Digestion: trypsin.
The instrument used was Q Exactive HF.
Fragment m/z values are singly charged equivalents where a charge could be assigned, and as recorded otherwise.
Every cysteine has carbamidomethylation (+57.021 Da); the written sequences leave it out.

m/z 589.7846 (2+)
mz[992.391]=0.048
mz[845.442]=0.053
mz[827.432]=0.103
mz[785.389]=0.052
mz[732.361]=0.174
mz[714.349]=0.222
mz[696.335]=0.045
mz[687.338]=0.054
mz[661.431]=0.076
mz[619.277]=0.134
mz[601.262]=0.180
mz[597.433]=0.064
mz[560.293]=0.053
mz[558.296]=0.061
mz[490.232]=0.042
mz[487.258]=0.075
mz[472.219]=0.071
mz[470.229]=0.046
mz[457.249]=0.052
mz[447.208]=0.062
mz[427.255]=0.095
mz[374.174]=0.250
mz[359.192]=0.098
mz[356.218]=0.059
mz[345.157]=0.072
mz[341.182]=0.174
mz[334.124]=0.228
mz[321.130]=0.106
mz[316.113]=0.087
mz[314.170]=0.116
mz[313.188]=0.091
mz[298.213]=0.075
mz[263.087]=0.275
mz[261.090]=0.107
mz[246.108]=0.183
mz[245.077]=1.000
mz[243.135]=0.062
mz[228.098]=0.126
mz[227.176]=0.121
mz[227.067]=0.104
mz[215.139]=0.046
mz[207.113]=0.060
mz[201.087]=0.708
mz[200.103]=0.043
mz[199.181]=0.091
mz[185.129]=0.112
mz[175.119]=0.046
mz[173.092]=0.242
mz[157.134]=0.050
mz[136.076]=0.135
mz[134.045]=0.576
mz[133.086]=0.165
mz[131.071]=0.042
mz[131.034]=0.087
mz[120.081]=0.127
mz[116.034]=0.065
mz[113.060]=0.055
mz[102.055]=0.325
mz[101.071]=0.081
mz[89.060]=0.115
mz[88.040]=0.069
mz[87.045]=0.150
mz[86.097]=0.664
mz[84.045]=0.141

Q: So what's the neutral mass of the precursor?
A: It comes to 1177.555 Da, via (m/z − 1.00728) × 2.

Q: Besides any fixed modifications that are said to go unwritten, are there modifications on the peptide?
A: None.

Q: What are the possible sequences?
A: SGTIMELLAED - near certain, 99%

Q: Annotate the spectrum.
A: 84.045 immonium E-H2O; 86.097 immonium L/I; 88.040 immonium D; 102.055 immonium E; 116.034 y1-H2O+; 134.045 y1+; 157.134 int. LA-CO; 173.092 int. AE-CO; 185.129 int. LA; 199.181 int. LL-CO; 201.087 int. AE; 215.139 int. TI; 227.176 int. LL; 228.098 b3-H2O+; 243.135 int. EL; 245.077 y2-H2O+; 246.108 b3+; 261.090 int. ME; 263.087 y2+; 298.213 int. LLA; 314.170 int. LAE; 316.113 y3-H2O+; 334.124 y3+; 341.182 b4-H2O+; 356.218 int. ELL; 359.192 b4+; 374.174 int. IME; 427.255 int. ELLA; 447.208 y4+; 472.219 b5-H2O+; 487.258 int. IMEL; 490.232 b5+; 560.293 y5+; 601.262 b6-H2O+; 619.277 b6+; 714.349 b7-H2O+; 732.361 b7+; 827.432 b8-H2O+; 845.442 b8+

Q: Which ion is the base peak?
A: m/z 245.077 is assigned as y2-H2O+, that is, the last 2 residues (ED), charge 1+ after loss of water.